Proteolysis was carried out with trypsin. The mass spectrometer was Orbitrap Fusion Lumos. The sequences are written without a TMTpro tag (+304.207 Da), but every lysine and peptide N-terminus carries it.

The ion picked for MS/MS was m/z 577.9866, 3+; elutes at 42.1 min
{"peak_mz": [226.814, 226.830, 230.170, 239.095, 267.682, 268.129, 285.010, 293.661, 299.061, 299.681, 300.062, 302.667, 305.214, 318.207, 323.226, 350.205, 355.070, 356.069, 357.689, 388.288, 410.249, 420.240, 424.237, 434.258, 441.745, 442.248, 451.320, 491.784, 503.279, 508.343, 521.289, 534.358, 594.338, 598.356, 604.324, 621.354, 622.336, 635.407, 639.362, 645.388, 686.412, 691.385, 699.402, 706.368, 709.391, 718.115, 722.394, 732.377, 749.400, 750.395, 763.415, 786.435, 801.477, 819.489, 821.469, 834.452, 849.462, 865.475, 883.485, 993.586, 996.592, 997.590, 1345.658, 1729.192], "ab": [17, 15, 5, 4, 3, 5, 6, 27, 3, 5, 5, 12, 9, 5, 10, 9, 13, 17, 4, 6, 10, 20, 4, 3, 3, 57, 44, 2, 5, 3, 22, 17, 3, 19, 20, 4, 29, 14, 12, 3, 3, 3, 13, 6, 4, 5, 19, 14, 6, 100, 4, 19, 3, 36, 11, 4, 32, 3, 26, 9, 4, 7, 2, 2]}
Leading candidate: DTTQVPSTM(ox)K [99%]
Modified residues: oxidation on M9 | Formula: C61[13C]14H128N14[15N]4O25S | Bonds covered: 9 of 9 | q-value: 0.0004 | Measured neutral mass: 1730.938 Da | Residues whose order the peaks leave open: none
Fragment assignments:
  267.682 y2-CH4SO^2+
  299.681 y2^2+
  305.214 intact tag
  318.207 y3-CH4SO^2+
  350.205 y3^2+
  410.249 y5-CH4SO^2+
  420.240 b1
  442.248 y5^2+
  451.320 y1
  491.784 y6^2+
  503.279 b2-H2O
  521.289 b2
  534.358 y2-CH4SO
  594.338 a3
  598.356 y2
  604.324 b3-H2O
  622.336 b3
  635.407 y3-CH4SO
  699.402 y3
  750.395 b4
  786.435 y4
  819.489 y5-CH4SO
  821.469 a5
  849.462 b5
  865.475 y5-H2O
  883.485 y5